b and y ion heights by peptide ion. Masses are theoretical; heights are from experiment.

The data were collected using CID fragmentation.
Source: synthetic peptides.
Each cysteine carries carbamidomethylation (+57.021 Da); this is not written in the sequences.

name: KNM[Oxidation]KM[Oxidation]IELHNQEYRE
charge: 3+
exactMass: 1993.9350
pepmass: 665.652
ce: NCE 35
# m/z,Abundance (%),Annotation
1477.674,1,y11+
1399.682,1,b11+
1330.639,1,y10+
1271.624,1,b10+
1217.555,3,y9+
1157.581,1,b9+
1088.512,9,y8+
1020.522,8,b8+
975.428,26,y7+
933.927,65,y14++
924.448,4,b14++
907.438,32,b7+
876.906,9,y13++
846.398,8,b13++
838.369,100,y6+
803.388,21,y12++
778.395,3,b6+
764.866,60,b12++
739.341,17,y11++
724.326,44,y5+
700.345,12,b11++
665.823,1,y10++
636.315,12,b10++
609.281,4,y9++
596.267,66,y4+
579.294,41,b9++
518.276,5,b4+
510.764,6,b8++
488.218,58,y7++
467.225,67,y3+
454.222,5,b7++
419.688,2,y6++
390.181,4,b3+
333.159,1,b5++
304.162,4,y2+
243.145,3,b2+
234.116,2,y3++

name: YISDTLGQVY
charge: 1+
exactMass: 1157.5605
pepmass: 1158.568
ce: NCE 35
# m/z,Abundance (%),Annotation
995.504,4,y9+
977.494,100,b9+
882.420,6,y8+
878.425,47,b8+
795.388,1,y7+
750.367,6,b7+
693.345,18,b6+
680.361,4,y6+
580.261,6,b5+
579.314,3,y5+
479.214,4,b4+
466.230,1,y4+
409.208,1,y3+
364.187,1,b3+

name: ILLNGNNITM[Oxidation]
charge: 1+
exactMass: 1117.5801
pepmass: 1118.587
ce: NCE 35
# m/z,Abundance (%),Annotation
1005.503,5,y9+
953.541,45,b9+
892.419,70,y8+
852.494,100,b8+
779.335,49,y7+
739.410,29,b7+
665.292,23,y6+
625.367,13,b6+
608.271,22,y5+
511.324,3,b5+
494.228,9,y4+
454.302,4,b4+
380.185,3,y3+
340.259,1,b3+

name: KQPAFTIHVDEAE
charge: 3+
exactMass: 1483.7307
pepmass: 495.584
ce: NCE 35
# m/z,Abundance (%),Annotation
1060.495,1,y9+
1022.578,1,b9+
913.426,1,y8+
812.378,1,y7+
786.451,1,b7+
699.294,1,y6+
678.825,2,y12++
673.367,1,b6+
669.346,100,b12++
633.828,23,b11++
614.796,1,y11++
572.319,1,b5+
569.306,5,b10++
566.269,1,y10++
562.235,1,y5+
530.751,1,y9++
511.793,1,b9++
463.167,1,y4+
462.259,4,b8++
457.217,4,y8++
425.251,1,b4+
393.729,1,b7++
354.214,1,b3+
350.151,1,y6++
348.140,1,y3+
337.187,1,b6++
286.663,1,b5++
257.161,1,b2+
219.098,3,y2+
213.129,1,b4++
148.060,8,y1+

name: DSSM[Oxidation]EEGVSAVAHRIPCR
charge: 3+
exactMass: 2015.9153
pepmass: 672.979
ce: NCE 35
# m/z,Abundance (%),Annotation
1472.643,1,b14+
1322.711,1,y12+
1316.542,1,b13+
1265.690,1,y11+
1179.483,1,b12+
1108.446,1,b11+
1079.589,1,y9+
1009.378,1,b10+
1008.552,1,y8+
951.451,1,y17++
938.341,3,b9+
921.909,6,b17++
907.935,31,y16++
864.419,32,y15++
851.309,4,b8+
838.446,5,y6+
793.367,6,b15++
790.902,100,y14++
752.240,5,b7+
726.380,72,y13++
695.219,8,b6+
661.859,56,y12++
658.775,16,b13++
633.348,22,y11++
583.814,30,y10++
566.176,8,b5+
545.286,4,y4+
540.298,8,y9++
504.780,8,y8++
455.245,14,y7++
437.134,3,b4+
432.202,6,y3+
351.197,3,y5++
335.150,1,y2+
290.098,1,b3+
273.147,1,y4++
203.066,1,b2+

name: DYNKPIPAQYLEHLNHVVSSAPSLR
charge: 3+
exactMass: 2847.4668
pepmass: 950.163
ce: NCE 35
# m/z,Abundance (%),Annotation
1950.019,1,y17+
1933.956,1,b16+
1821.961,1,y16+
1796.897,1,b15+
1682.854,1,b14+
1658.897,1,y15+
1569.770,1,b13+
1545.813,1,y14+
1432.711,1,b12+
1416.771,2,y13+
1367.227,1,y24++
1337.685,1,b24++
1303.668,1,b11+
1285.696,1,y23++
1281.143,1,b23++
1279.712,2,y12+
1237.627,1,b22++
1228.674,1,y22++
1189.100,2,b21++
1166.628,8,y11+
1164.627,100,y21++
1153.582,1,b20++
1116.100,3,y20++
1110.066,1,b19++
1066.550,5,b18++
1059.558,37,y19++
1052.585,4,y10+
1027.521,1,b9+
1017.016,7,b17++
1011.032,1,y18++
975.513,1,y17++
967.481,4,b16++
915.526,6,y9+
899.462,2,b8+
898.952,2,b15++
841.930,2,b14++
829.952,1,y15++
828.425,1,b7+
816.457,11,y8+
785.388,2,b13++
773.410,1,y14++
731.372,4,b6+
717.389,7,y7+
708.889,4,y13++
652.338,1,b11++
640.359,1,y12++
630.357,1,y6+
618.288,1,b5+
595.796,1,b10++
583.817,1,y11++
543.325,1,y5+
526.796,1,y10++
521.235,1,b4+
514.264,1,b9++
472.288,3,y4+
458.267,1,y9++
450.235,1,b8++
393.140,1,b3+
375.235,1,y3+
366.190,1,b6++
359.198,1,y7++
288.203,1,y2+
279.098,1,b2+
272.166,1,y5++

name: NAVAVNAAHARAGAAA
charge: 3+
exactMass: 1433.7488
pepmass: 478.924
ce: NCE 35
# m/z,Abundance (%),Annotation
980.502,1,y11+
866.459,1,y10+
848.437,1,b9+
795.422,1,y9+
724.385,1,y8+
711.378,1,b8+
673.358,4,b15++
660.860,5,y15++
640.341,1,b7+
637.839,1,b14++
625.342,95,y14++
602.321,1,b13++
587.326,1,y7+
575.807,100,y13++
573.810,1,b12++
569.304,1,b6+
540.289,15,y12++
538.291,1,b11++
516.289,1,y6+
490.755,5,y11++
460.241,1,b10++
455.261,1,b5+
433.733,1,y10++
424.722,1,b9++
398.215,1,y9++
362.696,1,y8++
360.188,1,y5+
356.193,4,b4+
294.167,1,y7++
289.151,1,y4+
285.156,26,b3+
232.129,1,y3+
186.087,11,b2+
161.092,1,y2+

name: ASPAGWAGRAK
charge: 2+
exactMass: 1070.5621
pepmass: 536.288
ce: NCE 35
# m/z,Abundance (%),Annotation
1000.532,1,y10+
925.464,2,b10+
913.500,3,y9+
854.427,1,b9+
816.448,3,y8+
745.410,11,y7+
698.326,1,b8+
688.389,5,y6+
641.304,1,b7+
570.267,2,b6+
502.310,8,y5+
500.770,6,y10++
463.236,1,b10++
457.254,100,y9++
431.272,5,y4+
427.717,1,b9++
408.727,1,y8++
384.188,3,b5+
374.251,1,y3+
373.209,2,y7++
344.698,1,y6++
327.166,1,b4+
256.129,1,b3+
218.150,1,y2+
159.076,1,b2+

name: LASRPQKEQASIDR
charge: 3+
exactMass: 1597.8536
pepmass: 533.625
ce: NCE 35
# m/z,Abundance (%),Annotation
1327.708,1,y11+
1171.607,2,y10+
1109.606,1,b10+
1074.554,1,y9+
1038.569,1,b9+
946.495,3,y8+
910.510,10,b8+
818.400,31,y7+
781.468,42,b7+
743.392,97,y13++
712.878,90,b13++
707.873,100,y12++
689.358,60,y6+
664.357,11,y11++
655.365,8,b12++
653.373,31,b6+
598.823,8,b11++
586.307,16,y10++
561.299,77,y5+
555.307,13,b10++
537.781,2,y9++
525.314,18,b5+
519.788,27,b9++
490.262,71,y4+
473.751,17,y8++
455.759,62,b8++
428.262,26,b4+
403.230,15,y3+
391.238,10,b7++
345.182,3,y6++
327.190,2,b6++
290.146,16,y2+
272.160,5,b3+
263.161,1,b5++
245.635,2,y4++
202.119,1,y3++
185.128,15,b2+
175.119,25,y1+

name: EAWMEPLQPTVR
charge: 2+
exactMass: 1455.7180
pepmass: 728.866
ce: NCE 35
# m/z,Abundance (%),Annotation
1327.683,1,y11+
1282.614,3,b11+
1256.646,1,y10+
1183.545,1,b10+
1082.498,1,b9+
1070.566,13,y9+
985.445,30,b8+
939.526,25,y8+
857.386,4,b7+
810.483,100,y7+
744.302,1,b6+
713.430,2,y6+
664.345,2,y11++
647.249,32,b5+
628.826,24,y10++
600.346,8,y5+
535.787,1,y9++
518.207,5,b4+
472.288,52,y4+
470.267,1,y8++
405.745,1,y7++
387.166,8,b3+
375.235,1,y3+
357.219,1,y6++
274.187,1,y2+

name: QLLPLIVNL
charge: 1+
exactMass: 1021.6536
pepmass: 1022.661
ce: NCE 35
# m/z,Abundance (%),Annotation
894.602,2,y8+
891.566,100,b8+
781.518,18,y7+
777.523,41,b7+
678.455,26,b6+
668.434,59,y6+
571.381,1,y5+
565.371,10,b5+
458.297,1,y4+
452.287,3,b4+
355.234,1,b3+
345.213,1,y3+

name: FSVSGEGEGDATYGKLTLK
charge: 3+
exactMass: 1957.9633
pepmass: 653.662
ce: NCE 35
# m/z,Abundance (%),Annotation
1352.706,1,y13+
1166.642,1,y11+
1137.469,1,b12+
1109.620,1,y10+
1036.422,1,b11+
994.593,1,y9+
965.385,1,b10+
923.556,3,y8+
906.936,21,b18++
906.455,21,y18++
862.939,82,y17++
850.394,2,b17++
850.358,2,b9+
822.508,6,y7+
813.404,100,y16++
793.336,28,b8+
769.888,47,y15++
743.328,2,b15++
741.378,9,y14++
676.856,17,y13++
664.294,1,b7+
659.445,1,y6+
648.346,2,y12++
607.272,3,b6+
583.824,5,y11++
555.314,3,y10++
497.800,1,y9++
478.230,1,b5+
474.329,1,y4+
462.282,1,y8++
421.208,2,b4+
411.758,1,y7++
361.245,1,y3+
334.176,1,b3+
330.226,1,y6++
260.197,1,y2+
235.108,5,b2+